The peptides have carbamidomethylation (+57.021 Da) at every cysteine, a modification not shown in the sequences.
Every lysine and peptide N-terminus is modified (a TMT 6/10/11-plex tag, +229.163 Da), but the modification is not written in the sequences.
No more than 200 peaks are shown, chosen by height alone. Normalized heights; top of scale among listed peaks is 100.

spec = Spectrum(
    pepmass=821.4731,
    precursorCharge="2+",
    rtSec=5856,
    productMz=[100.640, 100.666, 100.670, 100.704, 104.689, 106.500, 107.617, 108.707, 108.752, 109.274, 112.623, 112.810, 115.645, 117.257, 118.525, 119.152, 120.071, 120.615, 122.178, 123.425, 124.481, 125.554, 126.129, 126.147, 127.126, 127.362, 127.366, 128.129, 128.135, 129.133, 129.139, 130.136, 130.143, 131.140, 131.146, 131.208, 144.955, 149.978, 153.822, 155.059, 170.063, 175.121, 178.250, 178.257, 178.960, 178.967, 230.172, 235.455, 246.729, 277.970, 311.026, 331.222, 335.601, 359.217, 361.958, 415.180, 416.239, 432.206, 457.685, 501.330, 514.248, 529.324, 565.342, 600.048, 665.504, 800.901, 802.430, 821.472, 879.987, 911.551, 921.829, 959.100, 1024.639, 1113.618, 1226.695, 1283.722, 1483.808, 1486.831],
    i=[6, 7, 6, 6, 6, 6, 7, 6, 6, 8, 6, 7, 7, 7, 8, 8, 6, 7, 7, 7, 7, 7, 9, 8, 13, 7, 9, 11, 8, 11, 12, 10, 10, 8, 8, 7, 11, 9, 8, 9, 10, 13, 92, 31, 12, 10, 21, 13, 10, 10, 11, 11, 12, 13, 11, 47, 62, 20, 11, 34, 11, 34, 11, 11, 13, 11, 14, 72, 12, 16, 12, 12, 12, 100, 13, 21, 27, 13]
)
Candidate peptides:
* EGIPTIALSVPCR (confidence 99%)
Mods: only the fixed ones
Monoisotopic mass: 1640.9123 Da
Mass error: +11.8 ppm
Bond coverage: 8 of 12
Peaks accounted for:
ion	m/z
reporter ion	126.129
reporter ion	127.126
reporter ion	128.129
reporter ion	128.135
reporter ion	129.133
reporter ion	129.139
reporter ion	130.136
reporter ion	130.143
reporter ion	131.140
reporter ion	131.146
y1	175.121
intact tag	230.172
a1	331.222
b1	359.217
y3-NH3	415.180
b2	416.239
y3	432.206
a3	501.330
y4-NH3	514.248
b3	529.324
y7	802.430
prec++	821.472
b7	911.551
b8	1024.639
y10	1113.618
y11	1226.695
y12	1283.722

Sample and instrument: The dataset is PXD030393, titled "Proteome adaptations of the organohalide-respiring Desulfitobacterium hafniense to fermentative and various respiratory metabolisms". Sample species: Desulfitobacterium hafniense DCB-2. The sample: strain: DCB-2; material: cells; extract: OFF-Gel peptide fraction; fraction: 08. The peptides result from digestion with trypsin. Note that the data were acquired on Orbitrap Fusion Lumos with HCD fragmentation.